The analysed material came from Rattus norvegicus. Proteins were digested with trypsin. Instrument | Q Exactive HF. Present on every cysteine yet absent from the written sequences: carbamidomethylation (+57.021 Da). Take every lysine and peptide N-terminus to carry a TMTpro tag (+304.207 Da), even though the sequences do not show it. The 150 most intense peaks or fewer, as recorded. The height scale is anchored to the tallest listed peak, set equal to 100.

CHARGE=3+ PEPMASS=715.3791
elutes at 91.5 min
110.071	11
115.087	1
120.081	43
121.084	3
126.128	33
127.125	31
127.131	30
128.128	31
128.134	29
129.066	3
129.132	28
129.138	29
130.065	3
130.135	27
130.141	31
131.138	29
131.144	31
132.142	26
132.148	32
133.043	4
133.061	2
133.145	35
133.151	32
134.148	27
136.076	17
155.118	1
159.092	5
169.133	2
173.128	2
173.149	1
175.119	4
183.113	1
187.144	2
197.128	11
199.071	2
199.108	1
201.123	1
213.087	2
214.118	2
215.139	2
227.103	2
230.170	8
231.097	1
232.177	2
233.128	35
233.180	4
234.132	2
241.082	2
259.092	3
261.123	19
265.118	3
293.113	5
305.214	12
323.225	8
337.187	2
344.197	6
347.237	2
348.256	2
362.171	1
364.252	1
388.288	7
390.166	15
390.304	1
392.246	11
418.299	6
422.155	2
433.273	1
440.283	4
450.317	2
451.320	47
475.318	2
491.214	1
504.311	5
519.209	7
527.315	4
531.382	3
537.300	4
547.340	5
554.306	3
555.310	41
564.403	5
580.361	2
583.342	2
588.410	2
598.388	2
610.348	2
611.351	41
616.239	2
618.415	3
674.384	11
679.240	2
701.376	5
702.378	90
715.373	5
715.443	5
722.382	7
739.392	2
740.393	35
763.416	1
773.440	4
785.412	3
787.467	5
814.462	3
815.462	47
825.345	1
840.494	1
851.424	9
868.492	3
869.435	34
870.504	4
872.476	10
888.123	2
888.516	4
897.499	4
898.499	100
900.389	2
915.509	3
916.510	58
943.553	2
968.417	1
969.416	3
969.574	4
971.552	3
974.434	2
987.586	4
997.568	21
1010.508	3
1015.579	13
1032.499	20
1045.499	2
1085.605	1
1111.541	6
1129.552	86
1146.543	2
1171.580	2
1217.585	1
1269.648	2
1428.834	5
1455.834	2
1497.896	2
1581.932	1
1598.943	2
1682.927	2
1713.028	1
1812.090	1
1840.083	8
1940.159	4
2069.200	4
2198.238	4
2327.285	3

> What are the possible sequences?
SYFLTVPYEECK
Confidence: almost certain, 99%
Could also be: none in contention

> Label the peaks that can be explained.
120.081 Imm-F, 121.084 Imm-F M+1, 126.128 reporter, 127.125 reporter, 127.131 reporter, 128.128 reporter, 128.134 reporter, 129.132 reporter, 129.138 reporter, 130.135 reporter, 130.141 reporter, 131.138 reporter, 131.144 reporter, 132.142 reporter, 132.148 reporter, 133.043 Imm-C(cam), 133.145 reporter, 133.151 reporter, 134.148 reporter, 136.076 Imm-Y, 169.133 VP-CO internal, 173.128 TV-CO internal, 183.113 TV-H2O internal, 187.144 LT-CO internal, 197.128 VP internal, 201.123 TV internal, 215.139 LT internal, 231.097 EE-CO internal, 233.128 PY-CO internal, 234.132 PY-CO internal M+1, 241.082 EE-H2O internal, 259.092 EE internal, 261.123 PY internal, 265.118 YE-CO internal, 293.113 YE internal, 305.214 cleaved tag, 364.252 a1, 390.166 PYE internal, 392.246 b1, 422.155 YEE internal, 451.320 y1, 519.209 PYEE internal, 527.315 a2, 537.300 b2-H2O, 555.310 b2, 611.351 y2, 674.384 a3, 679.240 PYEEC internal, 702.378 b3, 722.382 y3-H2O, 740.393 y3, 787.467 a4, 815.462 b4, 851.424 y4-H2O, 869.435 y4, 888.516 a5, 898.499 b5-H2O, 916.510 b5, 987.586 a6, 997.568 b6-H2O, 1015.579 b6, 1032.499 y5, 1111.541 y6-H2O, 1129.552 y6

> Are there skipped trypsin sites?
It has none.

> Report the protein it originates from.
Nicotinamide riboside kinase 1 (Nmrk1, Q6AY91), residues 115 to 126; it is shared, with other genes numbering 1.